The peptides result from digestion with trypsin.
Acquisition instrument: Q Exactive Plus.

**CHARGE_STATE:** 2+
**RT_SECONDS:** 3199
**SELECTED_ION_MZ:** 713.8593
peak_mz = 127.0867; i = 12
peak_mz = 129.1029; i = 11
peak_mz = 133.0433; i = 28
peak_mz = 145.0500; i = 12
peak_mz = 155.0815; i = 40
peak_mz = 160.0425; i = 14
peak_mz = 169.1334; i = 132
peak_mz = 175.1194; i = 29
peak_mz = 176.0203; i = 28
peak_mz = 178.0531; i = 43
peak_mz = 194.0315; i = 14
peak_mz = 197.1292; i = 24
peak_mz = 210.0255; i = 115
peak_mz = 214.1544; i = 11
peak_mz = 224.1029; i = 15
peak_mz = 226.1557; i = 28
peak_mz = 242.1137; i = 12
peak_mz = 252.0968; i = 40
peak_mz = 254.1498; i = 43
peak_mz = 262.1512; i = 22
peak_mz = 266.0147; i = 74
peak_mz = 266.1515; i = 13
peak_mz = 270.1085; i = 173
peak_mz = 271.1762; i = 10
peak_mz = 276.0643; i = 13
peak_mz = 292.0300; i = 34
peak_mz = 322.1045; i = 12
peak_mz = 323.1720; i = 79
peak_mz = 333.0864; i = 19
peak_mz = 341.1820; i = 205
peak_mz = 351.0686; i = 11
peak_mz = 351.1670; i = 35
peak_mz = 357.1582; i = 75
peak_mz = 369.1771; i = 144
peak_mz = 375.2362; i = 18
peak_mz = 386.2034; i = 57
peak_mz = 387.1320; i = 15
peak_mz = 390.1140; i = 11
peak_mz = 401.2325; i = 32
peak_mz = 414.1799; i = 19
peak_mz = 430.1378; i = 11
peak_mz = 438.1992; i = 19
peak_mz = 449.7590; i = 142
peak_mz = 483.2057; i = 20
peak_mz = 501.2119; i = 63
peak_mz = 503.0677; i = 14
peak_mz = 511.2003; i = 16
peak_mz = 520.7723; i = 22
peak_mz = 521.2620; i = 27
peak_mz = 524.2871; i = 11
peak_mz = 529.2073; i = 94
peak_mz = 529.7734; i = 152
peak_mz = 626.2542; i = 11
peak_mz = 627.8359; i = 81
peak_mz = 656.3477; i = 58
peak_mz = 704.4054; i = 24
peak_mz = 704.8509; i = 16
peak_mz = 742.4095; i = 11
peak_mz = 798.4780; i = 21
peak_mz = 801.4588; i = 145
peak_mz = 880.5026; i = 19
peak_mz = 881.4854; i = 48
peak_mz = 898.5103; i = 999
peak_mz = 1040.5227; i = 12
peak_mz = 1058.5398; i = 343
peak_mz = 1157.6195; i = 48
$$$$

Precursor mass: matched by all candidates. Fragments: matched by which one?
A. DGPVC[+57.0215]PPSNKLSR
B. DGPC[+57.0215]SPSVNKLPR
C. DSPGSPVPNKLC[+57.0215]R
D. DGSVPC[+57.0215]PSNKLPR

A.

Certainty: confident
Peak assignments: 175.1194: y1, 262.1512: y2, 375.2362: y3, 704.4054: y6, 801.4588: y7, 401.2325: y7++, 898.5103: y8, 449.7590: y8++, 1058.5398: y9, 529.7734: y9++, 1157.6195: y10, 627.8359: y11++, 656.3477: y12++, 270.1085: b3, 369.1771: b4, 529.2073: b5, 626.2542: b6, 880.5026: y8-H2O, 881.4854: y8-NH3, 1040.5227: y9-H2O, 520.7723: y9-H2O++, 521.2620: y9-NH3++, 252.0968: b3-H2O, 351.1670: b4-H2O, 511.2003: b5-H2O, 242.1137: a3, 341.1820: a4, 501.2119: a5, 704.8509: parent-H2O++, 127.0867: int(GP-CO), 155.0815: int(GP), 169.1334: int(PV-CO), 197.1292: int(PV), 254.1498: int(GPV), 357.1582: int(PVC[+57.0215]), 414.1799: int(GPVC[+57.0215]), 524.2871: int(PPSNK), 133.0433: C(cam) immonium